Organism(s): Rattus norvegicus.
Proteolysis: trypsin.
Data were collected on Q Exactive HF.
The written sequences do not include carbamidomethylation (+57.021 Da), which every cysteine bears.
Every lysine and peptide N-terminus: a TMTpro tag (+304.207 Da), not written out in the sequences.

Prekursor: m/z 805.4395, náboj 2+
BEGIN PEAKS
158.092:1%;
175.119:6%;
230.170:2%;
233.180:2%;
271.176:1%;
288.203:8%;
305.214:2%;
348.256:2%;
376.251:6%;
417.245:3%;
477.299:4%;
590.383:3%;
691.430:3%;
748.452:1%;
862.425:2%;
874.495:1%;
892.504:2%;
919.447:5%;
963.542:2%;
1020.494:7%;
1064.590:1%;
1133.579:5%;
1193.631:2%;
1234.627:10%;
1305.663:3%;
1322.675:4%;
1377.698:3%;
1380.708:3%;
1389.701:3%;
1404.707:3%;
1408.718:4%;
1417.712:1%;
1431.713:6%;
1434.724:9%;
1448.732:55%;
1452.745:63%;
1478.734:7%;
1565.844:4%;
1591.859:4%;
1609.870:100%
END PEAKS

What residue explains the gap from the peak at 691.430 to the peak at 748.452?
Measured gap 57.022 versus residue mass 57.021: a match to glycine (G).

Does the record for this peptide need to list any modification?
Nope.

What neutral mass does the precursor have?
(m/z − 1.00728) × 2 = 1608.864 Da.

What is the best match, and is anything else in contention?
{"ATLTGGSATEELR": "99%"}

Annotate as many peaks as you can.
y1-NH3 = 158.092 | y1 = 175.119 | y2-NH3 = 271.176 | y2 = 288.203 | tag ion = 305.214 | a1 = 348.256 | b1 = 376.251 | y3 = 417.245 | b2 = 477.299 | b3 = 590.383 | b4 = 691.430 | b5 = 748.452 | y8 = 862.425 | b7-H2O = 874.495 | b7 = 892.504 | y9 = 919.447 | b8 = 963.542 | y10 = 1020.494 | b9 = 1064.590 | y11 = 1133.579 | b10 = 1193.631 | y12 = 1234.627 | b11 = 1322.675 | precursor = 1609.870

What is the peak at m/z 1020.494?
m/z 1020.494 corresponds to y10, i.e. the last 10 residues (TGGSATEELR), charge 1+.

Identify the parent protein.
VPS10 domain-containing receptor SorCS3 (Sorcs3, D4A2I9), residues 167 to 179.

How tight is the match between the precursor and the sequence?
Calculated m/z 805.4395 implies an error of +0.1 ppm.